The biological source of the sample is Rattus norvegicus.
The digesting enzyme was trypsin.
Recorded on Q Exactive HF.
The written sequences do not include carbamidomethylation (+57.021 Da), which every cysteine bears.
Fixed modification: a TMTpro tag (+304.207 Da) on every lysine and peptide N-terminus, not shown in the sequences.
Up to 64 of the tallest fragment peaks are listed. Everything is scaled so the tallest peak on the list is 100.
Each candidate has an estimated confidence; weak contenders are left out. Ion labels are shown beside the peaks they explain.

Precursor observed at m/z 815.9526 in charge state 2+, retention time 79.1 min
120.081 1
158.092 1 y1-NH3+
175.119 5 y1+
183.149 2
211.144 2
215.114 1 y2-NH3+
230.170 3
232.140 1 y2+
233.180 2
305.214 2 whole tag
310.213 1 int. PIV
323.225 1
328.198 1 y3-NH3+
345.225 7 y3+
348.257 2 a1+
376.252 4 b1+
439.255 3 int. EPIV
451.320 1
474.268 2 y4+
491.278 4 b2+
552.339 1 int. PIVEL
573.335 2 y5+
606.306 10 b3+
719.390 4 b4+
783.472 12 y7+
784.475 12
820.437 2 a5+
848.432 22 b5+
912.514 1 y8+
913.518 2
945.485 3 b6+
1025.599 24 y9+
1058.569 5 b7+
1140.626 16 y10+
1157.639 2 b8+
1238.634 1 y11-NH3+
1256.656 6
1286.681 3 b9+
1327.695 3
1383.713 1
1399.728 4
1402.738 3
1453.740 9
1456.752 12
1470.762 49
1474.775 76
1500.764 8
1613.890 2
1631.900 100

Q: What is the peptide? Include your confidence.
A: ADDLEPIVELGR (very high, 99%)

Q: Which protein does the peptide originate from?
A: mitogen-activated protein kinase kinase (Map2k6, A0ABK0M3C5), residues 51 to 62.